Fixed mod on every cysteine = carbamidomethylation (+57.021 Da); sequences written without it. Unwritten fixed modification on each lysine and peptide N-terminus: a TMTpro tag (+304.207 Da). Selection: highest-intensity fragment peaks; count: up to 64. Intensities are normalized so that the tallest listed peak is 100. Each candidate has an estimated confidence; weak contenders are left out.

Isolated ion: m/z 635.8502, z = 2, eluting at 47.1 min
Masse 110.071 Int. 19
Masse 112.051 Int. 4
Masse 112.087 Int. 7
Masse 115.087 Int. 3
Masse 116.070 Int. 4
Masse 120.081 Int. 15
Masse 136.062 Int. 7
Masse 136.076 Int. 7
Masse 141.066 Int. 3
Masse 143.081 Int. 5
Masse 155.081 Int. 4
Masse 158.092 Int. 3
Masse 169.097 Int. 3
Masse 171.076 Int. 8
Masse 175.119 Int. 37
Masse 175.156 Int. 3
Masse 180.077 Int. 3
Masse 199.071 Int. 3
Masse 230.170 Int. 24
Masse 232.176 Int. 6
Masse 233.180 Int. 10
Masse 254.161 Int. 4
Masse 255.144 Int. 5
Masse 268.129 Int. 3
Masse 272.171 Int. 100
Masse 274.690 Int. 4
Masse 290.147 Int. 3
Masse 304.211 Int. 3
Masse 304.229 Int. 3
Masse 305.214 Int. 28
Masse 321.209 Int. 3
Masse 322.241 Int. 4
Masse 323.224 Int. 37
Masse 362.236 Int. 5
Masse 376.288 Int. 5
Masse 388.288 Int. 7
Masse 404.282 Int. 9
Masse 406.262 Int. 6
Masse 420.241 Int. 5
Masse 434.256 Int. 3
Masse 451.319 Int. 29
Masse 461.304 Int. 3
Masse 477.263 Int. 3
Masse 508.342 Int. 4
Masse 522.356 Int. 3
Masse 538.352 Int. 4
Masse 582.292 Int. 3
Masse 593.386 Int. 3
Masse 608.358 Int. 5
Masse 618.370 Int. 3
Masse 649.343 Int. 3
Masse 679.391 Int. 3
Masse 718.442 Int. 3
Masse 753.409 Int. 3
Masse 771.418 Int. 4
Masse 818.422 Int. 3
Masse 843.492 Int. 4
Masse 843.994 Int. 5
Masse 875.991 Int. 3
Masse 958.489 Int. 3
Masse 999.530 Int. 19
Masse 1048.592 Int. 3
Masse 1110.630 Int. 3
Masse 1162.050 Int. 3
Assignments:
175.119,y1
272.171,y2
406.262,b1
608.358,b3
771.418,b4
999.530,b6
158.092,y1-NH3
254.161,y2-H2O
255.144,y2-NH3
753.409,b4-H2O
112.087,Imm-R-NH3
136.076,Imm-Y
305.214,cleaved tag
What it could be:
  TTTYIDPR (prob. 98%)
Precursor error: -2.4 ppm; Protein match: E3 ubiquitin-protein ligase Itchy homolog (ITCH, Q96J02); Residues: 503-510; Protein's organism: Homo sapiens; Stretches of unproven order: I5-D6

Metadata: organism=Homo sapiens. Digestion was done with trypsin. Instrument: Orbitrap Exploris 480, HCD.